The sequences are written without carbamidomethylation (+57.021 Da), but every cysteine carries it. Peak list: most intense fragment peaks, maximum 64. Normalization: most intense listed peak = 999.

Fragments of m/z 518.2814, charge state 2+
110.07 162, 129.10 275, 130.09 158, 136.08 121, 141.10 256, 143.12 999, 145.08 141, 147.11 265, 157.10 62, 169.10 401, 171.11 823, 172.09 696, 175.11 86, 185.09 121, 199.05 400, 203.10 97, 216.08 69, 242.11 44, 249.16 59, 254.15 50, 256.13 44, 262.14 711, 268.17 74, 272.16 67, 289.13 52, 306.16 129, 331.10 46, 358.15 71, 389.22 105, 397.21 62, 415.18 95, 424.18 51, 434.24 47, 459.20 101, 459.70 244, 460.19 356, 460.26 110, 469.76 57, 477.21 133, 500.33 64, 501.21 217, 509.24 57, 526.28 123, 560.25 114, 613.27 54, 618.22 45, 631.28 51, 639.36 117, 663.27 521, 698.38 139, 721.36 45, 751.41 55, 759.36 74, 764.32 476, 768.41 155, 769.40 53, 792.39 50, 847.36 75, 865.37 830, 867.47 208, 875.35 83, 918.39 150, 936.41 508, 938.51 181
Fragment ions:
ion	m/z
y1	147.11
y4	389.22
y5	526.28
y6	639.36
y7	768.41
y8	867.47
y8 2+	434.24
y9	938.51
y9 2+	469.76
b2	169.10
b3	268.17
b4	397.21
y1-H2O	129.10
y1-NH3	130.09
a2	141.10
immonium H	110.07
Candidate peptides:
- PAVELHGNAK (99%)
Modified residues: none
Bonds covered: 7 of 9
Measured neutral mass: 1034.548 Da
Peptide ends: one end was not made by the enzyme

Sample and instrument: Peptides were generated by digestion with trypsin. Method used for fragmentation: HCD.